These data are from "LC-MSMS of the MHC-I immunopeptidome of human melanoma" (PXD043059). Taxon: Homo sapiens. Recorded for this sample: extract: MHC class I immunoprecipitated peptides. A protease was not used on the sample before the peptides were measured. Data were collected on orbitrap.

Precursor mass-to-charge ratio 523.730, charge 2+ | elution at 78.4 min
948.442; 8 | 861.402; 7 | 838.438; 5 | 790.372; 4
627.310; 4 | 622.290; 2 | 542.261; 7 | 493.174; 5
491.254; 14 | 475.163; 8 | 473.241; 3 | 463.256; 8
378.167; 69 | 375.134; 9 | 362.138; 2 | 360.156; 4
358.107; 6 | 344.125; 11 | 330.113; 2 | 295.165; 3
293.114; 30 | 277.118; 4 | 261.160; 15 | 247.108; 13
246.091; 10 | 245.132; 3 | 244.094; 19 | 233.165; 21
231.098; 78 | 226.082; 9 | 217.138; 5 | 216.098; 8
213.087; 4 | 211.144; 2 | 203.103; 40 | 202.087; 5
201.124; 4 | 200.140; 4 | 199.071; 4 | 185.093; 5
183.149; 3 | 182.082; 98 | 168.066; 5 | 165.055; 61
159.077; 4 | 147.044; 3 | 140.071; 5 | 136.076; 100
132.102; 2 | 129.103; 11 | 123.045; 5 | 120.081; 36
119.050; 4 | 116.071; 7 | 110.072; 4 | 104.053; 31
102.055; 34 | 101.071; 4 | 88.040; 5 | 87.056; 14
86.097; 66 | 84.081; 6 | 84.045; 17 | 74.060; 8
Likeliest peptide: TEFIMNEY (confident, 99%)
PTMs: none | Matched intensity: 76% | Cleavages seen: 5 of 7 | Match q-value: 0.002 | Species: Homo sapiens | Observed mass: 1045.445 Da | Stretches of unproven order: T1-E2, N6-E7
Annotated peaks:
948.442; 8 none | 861.402; 7 none | 838.438; 5 none | 790.372; 4 none
627.310; 4 none | 622.290; 2 b5 | 542.261; 7 none | 493.174; 5 none
491.254; 14 b4 | 475.163; 8 none | 473.241; 3 b4-18 | 463.256; 8 a4
378.167; 69 b3 | 375.134; 9 int. MNE | 362.138; 2 none | 360.156; 4 b3-18
358.107; 6 none | 344.125; 11 none | 330.113; 2 none | 295.165; 3 none
293.114; 30 y2-18 | 277.118; 4 int. EF | 261.160; 15 int. FI | 247.108; 13 none
246.091; 10 int. MN | 245.132; 3 int. IM | 244.094; 19 int. NE | 233.165; 21 int. FI-28
231.098; 78 b2 | 226.082; 9 int. NE-18 | 217.138; 5 int. IM-28 | 216.098; 8 int. NE-28
213.087; 4 b2-18 | 211.144; 2 none | 203.103; 40 a2 | 202.087; 5 none
201.124; 4 none | 200.140; 4 none | 199.071; 4 none | 185.093; 5 none
183.149; 3 none | 182.082; 98 y1 | 168.066; 5 none | 165.055; 61 none
159.077; 4 none | 147.044; 3 none | 140.071; 5 none | 136.076; 100 immonium Y
132.102; 2 none | 129.103; 11 none | 123.045; 5 none | 120.081; 36 immonium F
119.050; 4 none | 116.071; 7 none | 110.072; 4 none | 104.053; 31 immonium M
102.055; 34 immonium E | 101.071; 4 none | 88.040; 5 none | 87.056; 14 immonium N
86.097; 66 immonium L/I | 84.081; 6 none | 84.045; 17 immonium E-18 | 74.060; 8 a1